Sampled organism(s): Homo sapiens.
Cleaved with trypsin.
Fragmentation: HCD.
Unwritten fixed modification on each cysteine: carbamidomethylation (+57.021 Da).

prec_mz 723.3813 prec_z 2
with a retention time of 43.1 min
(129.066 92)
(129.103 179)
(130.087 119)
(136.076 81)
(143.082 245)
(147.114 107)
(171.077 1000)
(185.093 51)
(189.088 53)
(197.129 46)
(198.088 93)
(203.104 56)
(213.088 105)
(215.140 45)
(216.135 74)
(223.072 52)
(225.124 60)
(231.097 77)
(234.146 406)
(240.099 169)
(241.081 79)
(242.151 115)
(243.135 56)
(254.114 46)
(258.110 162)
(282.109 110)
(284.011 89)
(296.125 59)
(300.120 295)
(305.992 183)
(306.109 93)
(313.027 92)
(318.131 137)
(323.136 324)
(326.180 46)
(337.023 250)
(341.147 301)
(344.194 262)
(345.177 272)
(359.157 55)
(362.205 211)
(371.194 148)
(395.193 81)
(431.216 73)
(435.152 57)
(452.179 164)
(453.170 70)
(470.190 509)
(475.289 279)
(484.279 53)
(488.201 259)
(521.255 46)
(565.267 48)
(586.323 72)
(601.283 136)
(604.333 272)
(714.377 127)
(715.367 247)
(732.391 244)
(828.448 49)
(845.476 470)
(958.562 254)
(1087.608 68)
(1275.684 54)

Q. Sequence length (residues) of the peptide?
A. Residue count: 12.

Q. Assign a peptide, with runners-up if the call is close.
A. (ac)-QSTEILQELQSK
Match probability: 0.99
Lower-ranked matches: none in contention

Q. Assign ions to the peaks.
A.
  129.103 y1-H2O
  130.087 y1-NH3
  143.082 a1
  147.114 y1
  171.077 b1
  189.088 internal-ST
  203.104 internal-TE-CO
  213.088 internal-TE-H2O
  215.140 internal-EI-CO
  216.135 y2-H2O
  225.124 internal-EI-H2O
  231.097 internal-TE
  234.146 y2
  240.099 b2-H2O
  241.081 b2-NH3
  242.151 internal-LQ
  243.135 internal-EI
  258.110 b2
  300.120 internal-STE-H2O
  318.131 internal-STE
  341.147 b3-H2O
  344.194 y3-H2O
  345.177 y3-NH3
  359.157 b3
  362.205 y3
  371.194 internal-LQE
  431.216 internal-STEI
  470.190 b4-H2O
  475.289 y4
  484.279 internal-EILQ
  488.201 b4
  586.323 y5-H2O
  601.283 b5
  604.333 y5
  715.367 y6-NH3
  732.391 y6
  828.448 y7-NH3
  845.476 y7
  958.562 y8
  1087.608 y9
  1275.684 y11

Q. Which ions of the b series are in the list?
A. b1, b2, b3, b4 and b5.

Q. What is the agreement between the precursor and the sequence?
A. m/z (calc) = 723.3777; error = +4.9 ppm.